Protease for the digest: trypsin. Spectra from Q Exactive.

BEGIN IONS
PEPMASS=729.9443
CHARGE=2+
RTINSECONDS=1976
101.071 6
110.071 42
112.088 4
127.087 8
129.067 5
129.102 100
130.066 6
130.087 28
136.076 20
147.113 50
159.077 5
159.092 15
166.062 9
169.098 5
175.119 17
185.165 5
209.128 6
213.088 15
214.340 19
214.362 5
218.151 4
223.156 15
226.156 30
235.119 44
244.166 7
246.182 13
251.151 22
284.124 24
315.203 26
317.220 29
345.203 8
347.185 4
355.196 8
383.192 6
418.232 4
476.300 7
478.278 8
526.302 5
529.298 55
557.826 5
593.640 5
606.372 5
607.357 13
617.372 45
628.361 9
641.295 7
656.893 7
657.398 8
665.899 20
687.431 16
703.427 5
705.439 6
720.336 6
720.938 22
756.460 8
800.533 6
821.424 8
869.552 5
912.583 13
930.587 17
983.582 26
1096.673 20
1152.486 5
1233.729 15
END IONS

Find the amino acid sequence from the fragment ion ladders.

The precursor appears at m/z 729.9443 with charge 2+; its neutral mass is 1457.874 Da.

For the y series, read from the C-terminus and start from water plus a proton (19.018):
y1 147.113: +128.095 = K
y2 246.182: +99.069 = V
y3 317.220: +71.038 = A
y5 529.298: +212.078 = a gap that fits D + P (order open)
y6 628.361: +99.063 = V
y7 756.460: +128.099 = K
y8 869.552: +113.092 = L/I
y9 983.582: +114.030 = N
y10 1096.673: +113.091 = L/I
y11 1233.729: +137.056 = H
Step from the final y ion to the whole peptide (MH+): 225.15 = a gap that fits K + P (order open)

The b-ion series, read from the N-terminus, with a start of 1.007 (one proton):
b2 226.156: +225.149 = a gap that fits K + P (order open)
b4 476.300: +250.144 = a gap that fits H + L/I (order open)
b6 703.427: +227.127 = a gap that fits A + R, or L/I + N, or Q + V (order open)
b8 930.587: +227.160 = a gap that fits K + V (order open)

These singly charged ions give only part of the sequence: {225.149}HLNLKV{212.078}AVK. L is written for L/I.

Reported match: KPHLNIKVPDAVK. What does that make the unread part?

225.149 = KP (calculated 225.148)
212.078 = PD (calculated 212.080)
Whole peptide: calculated 1457.872 Da, measured 1457.874.

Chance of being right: 99%
Ions assigned: y1-H2O (129.102), y5 (529.298), y1 (147.113), y11++ (617.372), internal PH (235.119), imm H (110.071), b2 (226.156), y3 (317.220), y1-NH3 (130.087), y9 (983.582), internal PDA (284.124), internal HL (251.151), precursor-H2O++ (720.938), y12++ (665.899), y10 (1096.673), b8 (930.587), y11 (1233.729), internal PD (213.088), internal HL-CO (223.156), y2 (246.182), b8-H2O (912.583), b11++ (607.357), y6 (628.361), y7 (756.460), b3-H2O (345.203), b12++ isotope (657.398), internal HLNI (478.278), b4 (476.300), b12++ (656.893), internal VPDA (383.192), b2-NH3 (209.128), b6 (703.427), y8 (869.552)